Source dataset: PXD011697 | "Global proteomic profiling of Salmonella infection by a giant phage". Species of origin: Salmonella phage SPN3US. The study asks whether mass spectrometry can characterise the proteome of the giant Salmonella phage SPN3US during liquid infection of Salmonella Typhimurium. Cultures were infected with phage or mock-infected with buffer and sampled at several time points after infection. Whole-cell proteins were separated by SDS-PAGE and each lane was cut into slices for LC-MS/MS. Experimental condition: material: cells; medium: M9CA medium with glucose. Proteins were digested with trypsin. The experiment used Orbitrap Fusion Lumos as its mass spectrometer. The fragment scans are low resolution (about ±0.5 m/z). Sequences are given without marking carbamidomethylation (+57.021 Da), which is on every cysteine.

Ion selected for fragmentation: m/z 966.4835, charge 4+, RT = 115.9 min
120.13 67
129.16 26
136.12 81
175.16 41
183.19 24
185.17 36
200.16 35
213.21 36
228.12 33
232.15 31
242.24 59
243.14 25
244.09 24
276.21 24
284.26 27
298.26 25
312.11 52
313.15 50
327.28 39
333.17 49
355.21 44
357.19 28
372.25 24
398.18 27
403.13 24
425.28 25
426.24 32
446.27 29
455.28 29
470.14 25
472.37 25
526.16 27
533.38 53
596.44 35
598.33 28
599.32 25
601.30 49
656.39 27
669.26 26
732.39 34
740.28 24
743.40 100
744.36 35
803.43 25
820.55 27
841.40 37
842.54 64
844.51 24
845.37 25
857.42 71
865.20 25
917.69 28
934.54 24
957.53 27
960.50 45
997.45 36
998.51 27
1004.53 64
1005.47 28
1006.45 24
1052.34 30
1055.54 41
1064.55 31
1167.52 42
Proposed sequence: ALGIAGIFGGEHSGVN[+0.9840]GETQNVLLECAYFNPLSITGR
Certainty: 0.70
Next best: ALGIAGIFGGEHSGVNGETQN[+0.9840]VLLECAYFNPLSITGR 0.10; ALGIAGIFGGEHSGVNGETQNVLLECAYFNPLSITGR selected as M+1 0.05; ALGIAGIFGGEHSGVNGETQ[+0.9840]NVLLECAYFNPLSITGR 0.05
Observed mass: 3861.905 Da
Ions assigned for the leading candidate: 120.13 [immonium F]; 136.12 [immonium Y]; 175.16 [y1]; 185.17 [b2]; 232.15 [y2]; 242.24 [b3]; 333.17 [y3]; 355.21 [b4]; 372.25 [y7²⁺ or b8²⁺]; 398.18 [a5]; 426.24 [b5]; 446.27 [y4]; 455.28 [a6]; 533.38 [y5]; 596.44 [b7]; 743.40 [y7 or b8]; 857.42 [y8 or b10]; 1004.53 [y9]; 1005.47 [y9 13C]; 1055.54 [b22²⁺]; 1167.52 [y10]